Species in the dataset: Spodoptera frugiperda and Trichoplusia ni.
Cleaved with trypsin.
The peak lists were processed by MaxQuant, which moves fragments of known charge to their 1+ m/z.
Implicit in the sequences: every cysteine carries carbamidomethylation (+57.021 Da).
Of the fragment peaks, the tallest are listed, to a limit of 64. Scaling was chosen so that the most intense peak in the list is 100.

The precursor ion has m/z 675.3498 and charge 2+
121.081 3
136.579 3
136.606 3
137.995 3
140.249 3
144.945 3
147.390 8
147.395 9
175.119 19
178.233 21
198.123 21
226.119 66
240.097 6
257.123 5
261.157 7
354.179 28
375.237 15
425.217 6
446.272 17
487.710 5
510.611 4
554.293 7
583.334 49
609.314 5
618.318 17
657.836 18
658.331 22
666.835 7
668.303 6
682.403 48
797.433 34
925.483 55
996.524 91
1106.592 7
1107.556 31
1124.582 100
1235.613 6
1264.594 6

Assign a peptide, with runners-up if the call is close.
PQQAQDVHASLR
Chance of being right: 0.99
Not ruled out: none close

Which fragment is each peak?
175.12 y1, 198.12 a2, 226.12 b2, 257.12 QQ internal, 354.18 b3, 375.24 y3, 425.22 b4, 446.27 y4, 583.33 y5, 618.32 y11-17^2, 666.84 prec-17^2, 668.30 b6, 682.40 y6, 797.43 y7, 925.48 y8, 996.52 y9, 1107.56 y10-17, 1124.58 y10, 1235.61 y11-17

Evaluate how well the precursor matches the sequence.
The expected m/z is 675.3497, making the error +0.2 ppm.

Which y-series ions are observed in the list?
y1, y3, y4, y5, y6, y7, y8, y9 and y10.